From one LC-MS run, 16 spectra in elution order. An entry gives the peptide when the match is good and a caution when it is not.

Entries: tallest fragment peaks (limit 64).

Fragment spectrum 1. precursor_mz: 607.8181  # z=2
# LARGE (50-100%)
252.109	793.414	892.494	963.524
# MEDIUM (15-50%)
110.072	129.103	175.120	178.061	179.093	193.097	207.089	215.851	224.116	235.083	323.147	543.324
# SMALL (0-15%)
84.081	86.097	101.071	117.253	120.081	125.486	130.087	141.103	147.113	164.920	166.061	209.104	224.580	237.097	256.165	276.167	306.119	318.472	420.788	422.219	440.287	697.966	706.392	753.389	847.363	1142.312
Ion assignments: {"y1": 175.120, "y5": 543.324, "y6": 706.392, "y7": 793.414, "y8": 892.494, "y9": 963.524, "b2": 252.109, "b3": 323.147, "b4": 422.219, "a2": 224.116, "imm(L/I)": 86.097, "imm(H)": 110.072}
Peptide: GH[Carbamidomethyl]AVSYPASIR 0.50 / [Carbamidomethyl]-GHAVSYPASIR 0.25
The doubt is over which residue is modified.

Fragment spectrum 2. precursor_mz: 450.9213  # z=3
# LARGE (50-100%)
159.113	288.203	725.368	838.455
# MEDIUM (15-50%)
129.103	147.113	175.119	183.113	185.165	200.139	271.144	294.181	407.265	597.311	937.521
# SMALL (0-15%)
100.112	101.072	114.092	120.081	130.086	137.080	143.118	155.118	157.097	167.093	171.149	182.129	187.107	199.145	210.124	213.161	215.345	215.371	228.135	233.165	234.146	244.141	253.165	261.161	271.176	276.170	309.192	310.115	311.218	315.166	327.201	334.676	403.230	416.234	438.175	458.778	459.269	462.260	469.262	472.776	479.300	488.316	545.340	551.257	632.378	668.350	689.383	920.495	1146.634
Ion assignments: {"y1": 175.119, "y2": 288.203, "y3": 403.230, "y4": 597.311, "y5": 668.350, "y5(2+)": 334.676, "y6": 725.368, "y7": 838.455, "y8": 937.521, "y8(2+)": 469.262, "b2": 187.107, "b3": 315.166, "y2-NH3": 271.176, "y8-NH3": 920.495, "y10-H2O": 1146.634, "a2": 159.113, "int. VV-CO": 171.149, "int. VL-CO": 185.165, "int. VV": 199.145, "int. VQ-CO": 200.139, "int. VL": 213.161, "int. VQ": 228.135, "int. H[Carbamidomethyl]D": 310.115, "int. VQV": 327.201, "int. GAH[Carbamidomethyl]D": 438.175, "imm(Q)": 101.072}
Peptide: SVQVVLGAH[Carbamidomethyl]DLR 0.75

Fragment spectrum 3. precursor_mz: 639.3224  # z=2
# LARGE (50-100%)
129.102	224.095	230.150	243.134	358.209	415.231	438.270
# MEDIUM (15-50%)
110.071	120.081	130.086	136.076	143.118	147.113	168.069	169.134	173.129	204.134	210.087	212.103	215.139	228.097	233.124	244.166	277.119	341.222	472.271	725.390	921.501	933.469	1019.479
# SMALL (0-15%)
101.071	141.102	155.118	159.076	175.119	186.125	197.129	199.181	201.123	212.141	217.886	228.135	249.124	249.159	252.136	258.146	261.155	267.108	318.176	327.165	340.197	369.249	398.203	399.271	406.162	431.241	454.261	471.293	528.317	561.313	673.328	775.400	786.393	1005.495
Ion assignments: {"y1": 147.113, "y2": 261.155, "y3": 358.209, "y4": 471.293, "y6": 786.393, "y7": 933.469, "y1-H2O": 129.102, "y1-NH3": 130.086, "y3-H2O": 340.197, "b3-H2O": 228.097, "b4-H2O": 327.165, "imm(F)": 120.081}
Peptide: GSTVFE[Carbamidomethyl]ELPNK 0.35 / GSTVFEE[Carbamidomethyl]LPNK 0.35
The doubt is over which residue is modified.

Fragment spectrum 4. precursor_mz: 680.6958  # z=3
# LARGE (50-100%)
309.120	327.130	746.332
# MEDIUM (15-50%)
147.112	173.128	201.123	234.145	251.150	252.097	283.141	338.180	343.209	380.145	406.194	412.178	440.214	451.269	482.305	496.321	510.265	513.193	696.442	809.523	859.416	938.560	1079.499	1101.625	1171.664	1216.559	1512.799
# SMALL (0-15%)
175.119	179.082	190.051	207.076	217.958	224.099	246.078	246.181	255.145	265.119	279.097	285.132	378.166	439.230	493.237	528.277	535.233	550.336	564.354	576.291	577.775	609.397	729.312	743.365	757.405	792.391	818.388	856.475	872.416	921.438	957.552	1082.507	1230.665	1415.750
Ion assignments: no assignments
Peptide: none found

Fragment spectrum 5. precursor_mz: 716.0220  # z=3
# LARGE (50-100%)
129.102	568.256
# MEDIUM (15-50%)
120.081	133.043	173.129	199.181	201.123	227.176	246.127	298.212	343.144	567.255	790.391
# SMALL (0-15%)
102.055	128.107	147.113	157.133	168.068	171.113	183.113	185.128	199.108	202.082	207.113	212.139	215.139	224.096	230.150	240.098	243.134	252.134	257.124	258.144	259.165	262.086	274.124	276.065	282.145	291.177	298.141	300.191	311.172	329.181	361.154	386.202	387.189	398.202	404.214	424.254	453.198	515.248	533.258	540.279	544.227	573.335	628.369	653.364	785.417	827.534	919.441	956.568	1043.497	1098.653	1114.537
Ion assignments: {"y1": 147.113, "y3": 404.214, "y4": 533.258, "y7": 790.391, "y8": 919.441, "b2": 230.150, "b5(2+)": 329.181, "b6": 785.417, "b9": 1114.537, "y1-H2O": 129.102, "y2-H2O": 258.144, "y3-H2O": 386.202, "y3-NH3": 387.189, "y4-H2O": 515.248, "b2-H2O": 212.139, "imm(E)": 102.055}
Peptide: TKLE[Carbamidomethyl]QQVDDLEGSLEQEK 0.60 / [Carbamidomethyl]-TKLEQQVDDLEGSLEQEK 0.05
The doubt is over which residue is modified.

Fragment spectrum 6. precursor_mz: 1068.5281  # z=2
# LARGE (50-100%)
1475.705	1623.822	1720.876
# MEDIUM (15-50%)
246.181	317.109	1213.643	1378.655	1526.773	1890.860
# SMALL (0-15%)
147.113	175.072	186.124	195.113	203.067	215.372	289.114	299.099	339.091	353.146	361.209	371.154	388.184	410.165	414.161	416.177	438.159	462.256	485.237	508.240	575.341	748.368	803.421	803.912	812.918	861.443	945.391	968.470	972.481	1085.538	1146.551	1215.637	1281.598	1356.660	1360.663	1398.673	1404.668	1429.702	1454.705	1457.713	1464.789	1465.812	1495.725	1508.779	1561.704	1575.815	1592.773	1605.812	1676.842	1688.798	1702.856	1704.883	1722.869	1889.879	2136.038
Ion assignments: {"y1": 147.113, "y2": 246.181, "y3": 361.209, "y4": 462.256, "y5": 575.341, "y13": 1526.773, "y14": 1623.822, "y15": 1720.876, "b2": 203.067, "b3": 317.109, "b4": 416.177, "b9": 945.391, "b14": 1561.704, "b17": 1890.860, "y14-H2O": 1605.812, "y15-H2O": 1702.856, "b3-H2O": 299.099, "a2": 175.072, "a3": 289.114, "a4": 388.184, "precursor": 2136.038, "int. PP": 195.113}
Peptide: SDNVPPPTDLQFVELTDVK with a sodium ion in place of a proton (+21.982 Da) (unlocalised) 0.90

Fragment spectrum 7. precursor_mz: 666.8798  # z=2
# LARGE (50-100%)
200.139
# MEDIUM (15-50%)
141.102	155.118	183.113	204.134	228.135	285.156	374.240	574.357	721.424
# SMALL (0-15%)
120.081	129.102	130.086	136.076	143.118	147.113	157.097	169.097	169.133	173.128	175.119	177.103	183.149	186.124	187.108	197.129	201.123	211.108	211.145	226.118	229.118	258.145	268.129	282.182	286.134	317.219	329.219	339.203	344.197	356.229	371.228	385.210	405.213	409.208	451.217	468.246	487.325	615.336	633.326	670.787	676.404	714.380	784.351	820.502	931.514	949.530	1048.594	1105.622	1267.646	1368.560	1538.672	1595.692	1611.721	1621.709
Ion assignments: no assignments
Peptide: unidentified

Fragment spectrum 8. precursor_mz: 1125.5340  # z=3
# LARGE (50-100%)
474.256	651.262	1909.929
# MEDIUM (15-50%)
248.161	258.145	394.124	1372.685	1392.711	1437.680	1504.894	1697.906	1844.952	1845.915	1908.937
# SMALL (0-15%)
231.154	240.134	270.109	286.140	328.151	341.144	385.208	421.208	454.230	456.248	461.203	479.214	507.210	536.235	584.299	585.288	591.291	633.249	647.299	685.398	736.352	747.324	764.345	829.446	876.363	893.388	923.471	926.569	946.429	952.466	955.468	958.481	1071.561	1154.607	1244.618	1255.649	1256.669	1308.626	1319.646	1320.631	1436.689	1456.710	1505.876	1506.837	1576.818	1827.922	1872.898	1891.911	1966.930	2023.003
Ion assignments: {"y2": 248.161, "y4": 474.256, "y7": 829.446, "y8": 958.481, "y9": 1071.561, "y11": 1319.646, "y12": 1456.710, "y17": 1909.929, "y17(2+)": 955.468, "y18": 2023.003, "b2": 258.145, "b3": 421.208, "b4": 536.235, "b5": 651.262, "b6": 764.345, "b7": 893.388, "y4-H2O": 456.248, "y5-H2O": 584.299, "y5-NH3": 585.288, "y10-CH4SO": 1154.607, "y11-CH4SO": 1255.649, "y12-CH4SO": 1392.711, "y17-H2O": 1891.911, "y17-CH4SO(2+)": 923.471, "b2-H2O": 240.134, "b5-H2O": 633.249, "a6": 736.352, "int. PGD": 270.109, "int. PET": 328.151, "int. PGDA": 341.144, "int. YDD": 394.124, "int. PGDAI": 454.230, "int. LYDD": 507.210, "int. PGDAIH": 591.291}
Peptide: [Carbamidomethyl]-SLYDDIEAGETTLPGDAIHTM[Oxidation]IENLQPETK 0.75

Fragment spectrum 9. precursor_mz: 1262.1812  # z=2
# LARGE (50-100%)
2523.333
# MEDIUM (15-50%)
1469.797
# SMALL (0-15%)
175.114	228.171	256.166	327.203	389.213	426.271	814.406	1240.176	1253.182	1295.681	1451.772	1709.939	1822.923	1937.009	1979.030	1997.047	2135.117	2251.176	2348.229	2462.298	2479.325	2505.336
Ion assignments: {"y3": 389.213, "y7": 814.406, "y12": 1469.797, "y17": 1997.047, "b2": 256.166, "b3": 327.203, "b4": 426.271, "y12-H2O": 1451.772, "y17-H2O": 1979.030, "y20-NH3": 2251.176, "a2": 228.171, "precursor-H2O(2+)": 1253.182}
Peptide: [Carbamidomethyl]-VVAVTPTTLDLSWLRPQAEVDR 0.40

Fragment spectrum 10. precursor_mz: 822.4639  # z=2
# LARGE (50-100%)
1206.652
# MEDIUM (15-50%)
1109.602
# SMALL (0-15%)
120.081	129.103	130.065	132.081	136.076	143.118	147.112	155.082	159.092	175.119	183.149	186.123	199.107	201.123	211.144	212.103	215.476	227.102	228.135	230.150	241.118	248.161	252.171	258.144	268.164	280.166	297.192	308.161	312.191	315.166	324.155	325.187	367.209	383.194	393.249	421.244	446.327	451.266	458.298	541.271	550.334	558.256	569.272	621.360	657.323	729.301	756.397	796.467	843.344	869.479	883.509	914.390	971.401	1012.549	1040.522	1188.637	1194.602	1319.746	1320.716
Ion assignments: {"y1": 175.119, "y3": 451.266, "y4": 550.334, "y6": 796.467, "y7": 883.509, "y8": 1012.549, "y9": 1109.602, "y10": 1206.652, "y11": 1319.746, "b2": 212.103, "b3": 325.187, "y10-H2O": 1188.637, "a3": 297.192, "int. PI-CO": 183.149, "int. PE-CO": 199.107, "int. PI": 211.144, "int. PE": 227.102, "int. PPE": 324.155, "int. PPESF": 558.256, "int. PPESFV": 657.323, "imm(F)": 120.081, "imm(Y)": 136.076}
Peptide: [Carbamidomethyl]-GPILPPESFVVLYR 0.65

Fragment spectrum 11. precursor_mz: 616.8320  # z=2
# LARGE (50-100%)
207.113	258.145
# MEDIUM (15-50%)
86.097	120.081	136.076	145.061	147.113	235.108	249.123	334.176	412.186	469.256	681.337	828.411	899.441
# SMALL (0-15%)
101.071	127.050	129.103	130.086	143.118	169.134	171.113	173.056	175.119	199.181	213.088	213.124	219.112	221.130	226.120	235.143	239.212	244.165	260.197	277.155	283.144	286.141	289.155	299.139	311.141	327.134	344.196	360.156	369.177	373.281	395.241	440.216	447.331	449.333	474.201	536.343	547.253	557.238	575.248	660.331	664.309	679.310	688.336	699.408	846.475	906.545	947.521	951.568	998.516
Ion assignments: {"y1": 147.113, "y2": 260.197, "y3": 373.281, "y4": 536.343, "y5": 699.408, "y6": 846.475, "y7": 947.521, "b1": 173.056, "b2": 286.141, "y1-H2O": 129.103, "y1-NH3": 130.086, "b3-H2O": 369.177, "b5-H2O": 679.310, "a1": 145.061, "a2": 258.145, "int. TFY": 412.186, "int. YYL": 440.216, "int. FYY": 474.201, "int. TFYY": 575.248, "imm(L/I)": 86.097, "imm(F)": 120.081, "imm(Y)": 136.076}
Peptide: [Carbamidomethyl]-DLTFYYLIK 0.80 / D[Carbamidomethyl]LTFYYLIK 0.05
The doubt is over which residue is modified.

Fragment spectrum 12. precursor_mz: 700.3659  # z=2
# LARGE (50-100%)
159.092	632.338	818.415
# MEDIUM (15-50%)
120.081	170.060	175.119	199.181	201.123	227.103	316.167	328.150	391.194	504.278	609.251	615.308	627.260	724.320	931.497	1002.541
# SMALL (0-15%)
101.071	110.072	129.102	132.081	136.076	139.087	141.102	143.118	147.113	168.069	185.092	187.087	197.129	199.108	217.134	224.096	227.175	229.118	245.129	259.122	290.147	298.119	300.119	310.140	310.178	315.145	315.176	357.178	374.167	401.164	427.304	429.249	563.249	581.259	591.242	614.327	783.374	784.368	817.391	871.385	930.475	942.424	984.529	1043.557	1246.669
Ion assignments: {"y1": 147.113, "y6": 817.391, "y8": 1043.557, "b2": 229.118, "b3": 357.178, "y1-H2O": 129.102, "a2": 201.123, "imm(Q)": 101.071, "imm(H)": 110.072, "imm(F)": 120.081}
Peptide: DLQILAEFH[Carbamidomethyl]EK 0.25

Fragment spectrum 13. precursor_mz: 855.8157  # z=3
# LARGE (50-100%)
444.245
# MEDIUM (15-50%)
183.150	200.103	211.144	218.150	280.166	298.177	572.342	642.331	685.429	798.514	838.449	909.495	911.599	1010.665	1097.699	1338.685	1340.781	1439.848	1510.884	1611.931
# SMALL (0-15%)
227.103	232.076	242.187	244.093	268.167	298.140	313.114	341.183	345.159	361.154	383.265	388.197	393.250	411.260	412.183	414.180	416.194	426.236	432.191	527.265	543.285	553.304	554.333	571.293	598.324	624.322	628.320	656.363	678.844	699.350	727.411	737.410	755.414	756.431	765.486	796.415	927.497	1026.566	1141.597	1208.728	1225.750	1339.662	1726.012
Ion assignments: {"y2": 218.150, "y4": 444.245, "y5": 572.342, "y6": 685.429, "y7": 798.514, "y8": 911.599, "y9": 1010.665, "y10": 1097.699, "y11": 1225.750, "y12": 1340.781, "y13": 1439.848, "y14": 1510.884, "y15": 1611.931, "b2": 200.103, "y4-H2O": 426.236, "y5-H2O": 554.333, "y11-NH3": 1208.728, "y19-NH3(2+)": 1026.566, "int. PL-CO": 183.150, "int. PL": 211.144, "int. PE": 227.103, "int. C[Carbamidomethyl]A": 232.076, "int. LK": 242.187, "int. DQ": 244.093, "int. PLS-H2O": 280.166, "int. PEA": 298.140, "int. PLS": 298.177, "int. LC[Carbamidomethyl]A": 345.159, "int. SLC[Carbamidomethyl]": 361.154, "int. PLSL": 411.260, "int. SLC[Carbamidomethyl]A": 432.191, "int. PLSLC[Carbamidomethyl]": 571.293, "int. PLSLC[Carbamidomethyl]A": 642.331}
Peptide: [Carbamidomethyl]-AAPLSLC[Carbamidomethyl]ALTAVDQSVLLLKPEAK 0.65

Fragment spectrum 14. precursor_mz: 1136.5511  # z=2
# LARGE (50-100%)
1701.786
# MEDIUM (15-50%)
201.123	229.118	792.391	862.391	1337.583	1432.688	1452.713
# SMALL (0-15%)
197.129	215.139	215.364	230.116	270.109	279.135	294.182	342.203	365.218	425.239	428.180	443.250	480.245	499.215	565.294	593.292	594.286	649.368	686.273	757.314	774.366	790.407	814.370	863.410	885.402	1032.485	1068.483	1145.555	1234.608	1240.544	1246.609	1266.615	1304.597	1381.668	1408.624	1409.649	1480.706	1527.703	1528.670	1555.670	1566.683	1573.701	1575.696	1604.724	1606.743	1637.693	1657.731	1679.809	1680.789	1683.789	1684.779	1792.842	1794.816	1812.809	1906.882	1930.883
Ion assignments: no assignments
Peptide: no reliable match

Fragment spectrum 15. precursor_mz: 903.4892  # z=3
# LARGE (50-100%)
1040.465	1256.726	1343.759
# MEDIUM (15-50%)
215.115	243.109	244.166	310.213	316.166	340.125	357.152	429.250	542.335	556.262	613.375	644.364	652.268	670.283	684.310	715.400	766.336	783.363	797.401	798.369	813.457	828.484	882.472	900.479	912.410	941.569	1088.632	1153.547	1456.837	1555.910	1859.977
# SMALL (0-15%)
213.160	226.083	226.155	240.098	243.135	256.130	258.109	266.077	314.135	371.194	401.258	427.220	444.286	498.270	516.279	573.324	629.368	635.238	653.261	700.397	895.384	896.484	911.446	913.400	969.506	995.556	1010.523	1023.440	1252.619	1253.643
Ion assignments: {"y2": 244.166, "y4": 444.286, "y5": 573.324, "y6": 644.364, "y7": 715.400, "y8": 828.484, "y9": 941.569, "y10": 1088.632, "y12": 1256.726, "y13": 1343.759, "y14": 1456.837, "y15": 1555.910, "b2": 243.109, "b3": 357.152, "b6": 670.283, "b7": 783.363, "b8": 912.410, "b9": 1040.465, "b10": 1153.547, "b11": 1252.619, "y2-H2O": 226.155, "b2-NH3": 226.083, "b3-NH3": 340.125, "b6-H2O": 652.268, "b7-NH3": 766.336, "b8-NH3": 895.384, "b9-NH3": 1023.440, "a2": 215.115, "int. IV": 213.160, "int. EQ-H2O": 240.098, "int. EL": 243.135, "int. SPA": 256.130, "int. EQ": 258.109, "int. PSE": 314.135, "int. PAF": 316.166, "int. LEQ": 371.194, "int. PSEL": 427.220, "int. PAFI": 429.250, "int. PAFIL": 542.335, "int. PSELE": 556.262, "int. PAFILA": 613.375}
Peptide: [Carbamidomethyl]-NANPSELEQIVLSPAFILAAESLPK 0.30

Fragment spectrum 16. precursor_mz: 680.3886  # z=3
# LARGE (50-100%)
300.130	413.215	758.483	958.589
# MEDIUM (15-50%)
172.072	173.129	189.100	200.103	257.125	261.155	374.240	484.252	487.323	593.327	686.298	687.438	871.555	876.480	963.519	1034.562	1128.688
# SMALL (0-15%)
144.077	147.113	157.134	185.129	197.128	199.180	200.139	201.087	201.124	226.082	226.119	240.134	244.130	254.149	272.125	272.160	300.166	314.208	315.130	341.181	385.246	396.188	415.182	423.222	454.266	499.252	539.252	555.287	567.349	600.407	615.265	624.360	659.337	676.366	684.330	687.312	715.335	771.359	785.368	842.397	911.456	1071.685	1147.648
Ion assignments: {"y1": 147.113, "y2": 261.155, "y3": 374.240, "y4": 487.323, "y5": 600.407, "y6": 687.438, "y7": 758.483, "y8": 871.555, "y9": 958.589, "y10": 1071.685, "y11": 1128.688, "b2": 172.072, "b3": 300.130, "b4": 413.215, "b5": 484.252, "b6": 555.287, "b7": 684.330, "b9": 911.456, "y2-NH3": 244.130, "b4-NH3": 396.188, "a2": 144.077, "int. LA-CO": 157.134, "int. IS-CO": 173.129, "int. LA": 185.129, "int. AQ": 200.103, "int. AE": 201.087, "int. IS": 201.124, "int. SLA-H2O": 254.149, "int. AAE": 272.125, "int. SLA": 272.160, "int. ISL": 314.208, "int. AEN": 315.130, "int. ISLA": 385.246}
Peptide: [Carbamyl]-GAQLAAENLGISLASLLLNK 0.90
Mods: carbamylation on the N-terminus
Backbone bonds with an ion: 17 of 19
Stretches of unproven order: G1-A2, N8-L9

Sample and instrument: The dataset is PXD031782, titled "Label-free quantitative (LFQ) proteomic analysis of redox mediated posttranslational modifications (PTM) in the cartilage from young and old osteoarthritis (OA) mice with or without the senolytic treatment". Sampled organism(s): Mus musculus. The study asks whether intra-articular senolytic treatment (UBX0101, a p53/MDM2 interaction inhibitor) changes oxidative post-translational modifications (advanced glycation and lipoxidation end products) and protein abundance in knee joint cartilage of young and aged mice with surgically induced osteoarthritis. Young (10 week) and aged (19 month) male mice received anterior cruciate ligament transection and then vehicle or UBX0101 injections, and cartilage proteins were analysed by label-free proteomics. The sample: strain: C57BL/6; material: knee joint cartilage; health: osteoarthritis (anterior cruciate ligament transection). Digestion: trypsin. Instrument = Q Exactive HF.